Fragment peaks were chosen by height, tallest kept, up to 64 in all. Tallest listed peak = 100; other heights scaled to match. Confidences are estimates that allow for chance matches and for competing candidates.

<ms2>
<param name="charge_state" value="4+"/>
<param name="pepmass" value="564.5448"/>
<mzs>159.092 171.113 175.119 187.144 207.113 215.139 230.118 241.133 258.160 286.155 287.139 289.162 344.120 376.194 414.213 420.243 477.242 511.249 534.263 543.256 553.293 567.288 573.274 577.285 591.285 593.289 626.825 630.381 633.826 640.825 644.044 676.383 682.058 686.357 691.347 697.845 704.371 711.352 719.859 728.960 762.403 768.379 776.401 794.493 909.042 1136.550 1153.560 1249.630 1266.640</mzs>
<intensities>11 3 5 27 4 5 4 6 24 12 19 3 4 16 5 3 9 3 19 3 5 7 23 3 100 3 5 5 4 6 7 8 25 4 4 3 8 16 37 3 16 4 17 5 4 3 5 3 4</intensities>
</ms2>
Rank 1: WVQEKPDHLFTGLIGGTSNR
P(correct): 99%
Could also be: -
Elemental formula: C101H155N29O30; Monoisotopic mass: 2254.1495 Da; Error: +0.3 ppm; Explained intensity: 68%; Cleavages seen: 14 of 19; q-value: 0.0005; Termini: one end was not made by the enzyme; Residues the ladder does not order: W1-V2, K5-L9
Fragment ions: 159.092 immonium W | 171.113 internal GL | 175.119 y1 | 230.118 y4-H2O^2 | 258.160 a2 | 286.155 b2 | 287.139 y6-H2O^2 | 289.162 y2 | 376.194 y3 | 414.213 b3 | 477.242 y4 | 534.263 y5 | 543.256 b4 | 567.288 b9^2 | 573.274 y6-H2O | 591.285 y6 | 640.825 b10^2 | 686.357 y7-H2O | 691.347 b11^2 | 704.371 y7 | 711.352 b12-NH3^2 | 719.859 b12^2 | 776.401 b13^2

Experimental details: The origin of the sample is Mus musculus. The sample: material: brain. For digestion, trypsin was used. Acquired on Q Exactive.